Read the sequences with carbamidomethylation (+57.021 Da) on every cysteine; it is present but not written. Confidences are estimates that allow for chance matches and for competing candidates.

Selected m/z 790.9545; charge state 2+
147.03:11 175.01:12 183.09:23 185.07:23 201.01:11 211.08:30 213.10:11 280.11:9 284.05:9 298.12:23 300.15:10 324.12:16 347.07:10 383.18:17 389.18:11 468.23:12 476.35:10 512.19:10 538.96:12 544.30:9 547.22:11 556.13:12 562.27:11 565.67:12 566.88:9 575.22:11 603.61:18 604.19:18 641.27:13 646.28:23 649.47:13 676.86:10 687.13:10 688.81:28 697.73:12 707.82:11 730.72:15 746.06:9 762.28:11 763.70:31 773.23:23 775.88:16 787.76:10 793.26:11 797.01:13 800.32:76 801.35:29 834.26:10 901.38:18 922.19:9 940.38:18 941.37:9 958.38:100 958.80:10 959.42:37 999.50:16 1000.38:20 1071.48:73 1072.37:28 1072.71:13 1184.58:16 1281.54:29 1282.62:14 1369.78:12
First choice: VISPILGTPQGETIR
Match confidence: secure, 99%
PTMs: none
Calculated mass: 1579.8934 Da
Precursor error: +0.7 ppm
Intensity explained: 42%
Bond coverage: 10 of 14
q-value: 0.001
Stretches of unproven order: V1-I2, P9-Q10, G11-E12, T13-I14
Ion assignments: y1 at 175.01, a2 at 185.07, b2 at 213.10, b3 at 300.15, y3 at 389.18, y5 at 575.22, y12^2 at 641.27, y7 at 800.32, y7 iso1 at 801.35, y8 at 901.38, y9-18 at 940.38, y9 at 958.38, y10 at 1071.48, y10 iso1 at 1072.37, y11 at 1184.58, y12 at 1281.54, y12 iso1 at 1282.62

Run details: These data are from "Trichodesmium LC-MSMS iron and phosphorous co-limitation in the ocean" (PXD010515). The biological source of the sample is Trichodesmium erythraeum IMS101. Experimental condition: strain: IMS101. The protease used was trypsin. The experiment used Orbitrap Fusion as its mass spectrometer. Fragments were measured at unit resolution, so match them within 0.5 m/z.